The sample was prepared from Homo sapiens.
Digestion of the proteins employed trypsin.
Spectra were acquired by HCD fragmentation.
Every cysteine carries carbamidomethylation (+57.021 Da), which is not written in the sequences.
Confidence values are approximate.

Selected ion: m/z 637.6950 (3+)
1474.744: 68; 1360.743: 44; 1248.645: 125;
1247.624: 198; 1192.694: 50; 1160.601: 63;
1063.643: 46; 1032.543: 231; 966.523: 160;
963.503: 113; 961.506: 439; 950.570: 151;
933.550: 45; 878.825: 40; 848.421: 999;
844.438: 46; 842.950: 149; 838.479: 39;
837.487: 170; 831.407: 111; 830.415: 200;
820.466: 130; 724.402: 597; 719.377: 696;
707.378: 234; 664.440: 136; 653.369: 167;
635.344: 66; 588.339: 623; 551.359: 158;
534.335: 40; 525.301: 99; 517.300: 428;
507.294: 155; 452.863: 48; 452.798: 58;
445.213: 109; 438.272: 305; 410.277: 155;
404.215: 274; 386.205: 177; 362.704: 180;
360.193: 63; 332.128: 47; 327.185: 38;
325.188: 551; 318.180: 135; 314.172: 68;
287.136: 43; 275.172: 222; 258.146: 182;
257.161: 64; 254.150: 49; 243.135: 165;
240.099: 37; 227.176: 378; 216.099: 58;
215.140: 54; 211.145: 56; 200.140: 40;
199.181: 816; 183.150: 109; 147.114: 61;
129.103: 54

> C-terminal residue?
Lysine, written K.

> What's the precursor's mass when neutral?
First m/z − 1.00728, then × 3: 1910.063 Da.

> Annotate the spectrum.
147.114: y1 | 275.172: y2 | 404.215: y3 | 517.300: y4 | 588.339: y5 | 719.377: y6 | 360.193: y6++ | 848.421: y7 | 961.506: y8 | 1032.543: y9 | 1160.601: y10 | 1247.624: y11 | 842.950: y15++ | 227.176: b2 | 551.359: b5 | 664.440: b6 | 950.570: b9 | 1192.694: b11 | 129.103: y1-H2O | 257.161: y2-H2O | 258.146: y2-NH3 | 386.205: y3-H2O | 830.415: y7-H2O | 534.335: b5-NH3 | 933.550: b9-NH3 | 199.181: a2 | 183.150: int. LP-CO | 211.145: int. LP | 215.140: int. LE-CO | 216.099: int. SQ | 243.135: int. LE | 287.136: int. SQA | 314.172: int. ALE | 325.188: int. PLN | 332.128: int. EMA | 438.272: int. LPLN | 445.213: int. ALEM | 525.301: int. PLNIS

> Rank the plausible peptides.
LLPLNISQALEMALEQK
Posterior probability: 99%

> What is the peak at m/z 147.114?
The annotation at m/z 147.114 is y1, which stands for the last residue (K), charge 1+.